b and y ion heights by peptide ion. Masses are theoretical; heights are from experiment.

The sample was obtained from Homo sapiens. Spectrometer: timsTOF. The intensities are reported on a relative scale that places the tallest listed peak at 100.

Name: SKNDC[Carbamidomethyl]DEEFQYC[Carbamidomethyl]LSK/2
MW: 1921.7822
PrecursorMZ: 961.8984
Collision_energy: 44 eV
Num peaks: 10
347.2289 51 y(3)
445.2041 30 b(4)
507.2596 38 y(4)
670.3229 100 y(5)
798.3815 58 y(6)
945.4499 53 y(7)
978.3469 43 b(8)
1125.4153 32 b(9)
1203.5350 64 y(9)
1253.4739 45 b(10)

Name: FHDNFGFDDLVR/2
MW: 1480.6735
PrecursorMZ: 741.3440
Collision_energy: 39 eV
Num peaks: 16
285.1346 93 b(2)
387.2714 44 y(3)
400.1616 39 b(3)
502.2984 54 y(4)
514.2045 15 b(4)
617.3253 34 y(5)
661.2729 36 b(5)
718.2944 60 b(6)
764.3937 42 y(6)
821.4152 100 y(7)
865.3628 6 b(7)
968.4836 81 y(8)
1082.5265 42 y(9)
1095.4166 29 b(9)
1197.5535 66 y(10)
1307.5691 23 b(11)

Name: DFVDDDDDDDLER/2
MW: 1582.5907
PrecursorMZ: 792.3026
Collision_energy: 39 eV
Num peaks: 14
263.1026 62 b(2)
304.1616 88 y(2)
362.1711 64 b(3)
417.2456 37 y(3)
477.1980 43 b(4)
532.2725 30 y(4)
592.2249 39 b(5)
762.3264 32 y(6)
822.2788 35 b(7)
877.3534 100 y(7)
992.3803 50 y(8)
1107.4072 35 y(9)
1222.4342 43 y(10)
1321.5026 7 y(11)

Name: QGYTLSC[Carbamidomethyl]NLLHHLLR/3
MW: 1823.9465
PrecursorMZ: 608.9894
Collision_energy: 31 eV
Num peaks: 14
288.2030 39 y(2)
394.7481 55 y(6)++
401.2871 29 y(3)
538.3460 38 y(4)
588.3270 44 y(9)++
631.8430 100 y(10)++
675.4049 68 y(5)
688.3850 56 y(11)++
738.9088 69 y(12)++
788.4890 34 y(6)
820.4405 38 y(13)++
848.9512 24 y(14)++
901.5731 33 y(7)
1175.6466 25 y(9)

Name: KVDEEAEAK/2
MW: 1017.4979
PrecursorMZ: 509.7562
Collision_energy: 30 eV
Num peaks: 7
218.1499 59 y(2)
418.2296 36 y(4)
547.2722 22 y(5)
791.3417 100 y(7)
801.3625 61 b(7)
872.3996 27 b(8)
890.4102 58 y(8)

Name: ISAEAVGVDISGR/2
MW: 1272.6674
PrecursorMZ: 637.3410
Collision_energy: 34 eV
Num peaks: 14
401.2031 59 b(4)
432.2565 43 y(4)
472.2402 44 b(5)
547.2834 43 y(5)
571.3086 36 b(6)
628.3301 28 b(7)
646.3519 9 y(6)
703.3734 100 y(7)
727.3985 32 b(8)
802.4418 22 y(8)
873.4789 39 y(9)
1002.5214 32 y(10)
1073.5586 24 y(11)
1160.5906 20 y(12)

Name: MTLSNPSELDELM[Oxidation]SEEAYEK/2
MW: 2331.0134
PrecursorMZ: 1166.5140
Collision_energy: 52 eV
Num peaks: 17
346.1795 95 b(3)
439.2187 81 y(3)
510.2558 76 y(4)
547.2545 83 b(5)
639.2985 14 y(5)
644.3073 15 b(6)
731.3392 81 b(7)
768.3410 38 y(6)
855.3730 55 y(7)
860.3818 52 b(8)
973.4659 64 b(9)
1002.4084 27 y(8)
1088.4928 100 b(10)
1244.5352 54 y(10)
1359.5620 71 y(11)
1472.6461 49 y(12)
1477.6549 77 b(13)

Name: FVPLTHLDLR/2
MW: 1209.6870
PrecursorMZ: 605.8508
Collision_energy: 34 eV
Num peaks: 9
288.2030 74 y(2)
344.1969 74 b(3)
403.2299 43 y(3)
516.3140 82 y(4)
653.3729 41 y(5)
754.4206 63 y(6)
867.5047 28 y(7)
923.4985 31 b(8)
964.5574 100 y(8)

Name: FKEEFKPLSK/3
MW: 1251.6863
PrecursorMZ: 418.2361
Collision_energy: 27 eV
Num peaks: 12
234.1448 34 y(2)
276.1707 41 b(2)
347.2289 79 y(3)
360.2262 86 y(6)++
405.2133 48 b(3)
444.2816 100 y(4)
534.2559 18 b(4)
553.3162 38 y(9)++
572.3766 31 y(5)
681.3243 26 b(5)
719.4450 26 y(6)
977.5302 6 y(8)

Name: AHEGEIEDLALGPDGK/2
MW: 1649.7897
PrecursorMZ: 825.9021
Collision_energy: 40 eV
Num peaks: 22
209.1033 34 b(2)
338.1459 43 b(3)
395.1674 41 b(4)
416.2140 46 y(4)
473.2354 100 y(5)
524.2100 29 b(5)
586.3195 44 y(6)
637.2940 22 b(6)
657.3566 36 y(7)
766.3366 37 b(7)
770.4407 24 y(8)
881.3635 25 b(8)
885.4677 22 y(9)
994.4476 5 b(9)
1014.5102 25 y(10)
1065.4847 22 b(10)
1127.5942 38 y(11)
1178.5688 5 b(11)
1235.5902 14 b(12)
1256.6368 17 y(12)
1313.6583 31 y(13)
1442.7009 4 y(14)

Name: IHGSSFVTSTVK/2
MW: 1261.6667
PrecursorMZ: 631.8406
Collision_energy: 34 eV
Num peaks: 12
251.1503 100 b(2)
308.1717 64 b(3)
347.2289 53 y(3)
434.2609 57 y(4)
535.3086 54 y(5)
629.3042 44 b(6)
781.4454 34 y(7)
829.4203 34 b(8)
868.4775 17 y(8)
955.5095 23 y(9)
1012.5309 47 y(10)
1149.5898 79 y(11)